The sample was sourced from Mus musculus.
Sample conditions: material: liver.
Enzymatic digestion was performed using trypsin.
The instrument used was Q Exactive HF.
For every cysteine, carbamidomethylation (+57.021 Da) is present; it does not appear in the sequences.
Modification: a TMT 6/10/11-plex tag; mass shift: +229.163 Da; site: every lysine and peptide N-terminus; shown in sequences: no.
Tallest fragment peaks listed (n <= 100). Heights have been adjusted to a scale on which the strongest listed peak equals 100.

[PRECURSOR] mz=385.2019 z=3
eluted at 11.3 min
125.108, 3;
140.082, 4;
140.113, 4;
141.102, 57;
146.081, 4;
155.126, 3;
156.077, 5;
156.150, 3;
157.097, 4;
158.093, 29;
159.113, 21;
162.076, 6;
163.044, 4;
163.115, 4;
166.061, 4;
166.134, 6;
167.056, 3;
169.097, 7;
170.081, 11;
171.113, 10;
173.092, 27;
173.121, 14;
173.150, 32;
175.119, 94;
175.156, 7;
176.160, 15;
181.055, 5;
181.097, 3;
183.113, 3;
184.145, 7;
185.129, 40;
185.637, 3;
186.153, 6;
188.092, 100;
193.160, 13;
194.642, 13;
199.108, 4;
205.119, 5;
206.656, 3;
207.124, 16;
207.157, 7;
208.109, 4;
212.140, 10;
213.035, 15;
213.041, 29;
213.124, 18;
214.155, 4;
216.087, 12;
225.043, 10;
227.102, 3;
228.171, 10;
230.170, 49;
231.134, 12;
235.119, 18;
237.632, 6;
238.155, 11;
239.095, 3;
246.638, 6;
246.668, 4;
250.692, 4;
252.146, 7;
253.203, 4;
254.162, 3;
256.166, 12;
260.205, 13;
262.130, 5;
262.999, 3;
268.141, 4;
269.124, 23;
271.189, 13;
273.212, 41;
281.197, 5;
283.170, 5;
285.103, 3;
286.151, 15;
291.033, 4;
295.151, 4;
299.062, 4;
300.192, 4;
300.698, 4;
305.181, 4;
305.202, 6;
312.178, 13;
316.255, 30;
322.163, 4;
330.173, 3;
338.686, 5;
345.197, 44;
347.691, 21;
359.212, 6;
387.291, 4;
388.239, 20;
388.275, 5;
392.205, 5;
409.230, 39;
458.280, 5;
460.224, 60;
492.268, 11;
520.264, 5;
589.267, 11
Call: DDERPHR, probability 99%
Modified residues: only the fixed ones
Molecular formula: C44[13C]4H77N16[15N]O16
Precursor mass error: -0.0 ppm
Share of listed intensity explained: 30%
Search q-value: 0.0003
Observed mass: 1152.584 Da
Fragment assignments:
ion	m/z
y1-NH3	158.093
y1	175.119
y3²⁺	205.119
cleaved tag	230.170
y4²⁺	283.170
y2-NH3	295.151
y2	312.178
y5-H2O²⁺	338.686
b1	345.197
y5²⁺	347.691
y3-NH3	392.205
y3	409.230
b2	460.224
internal ERPH	520.264
b3	589.267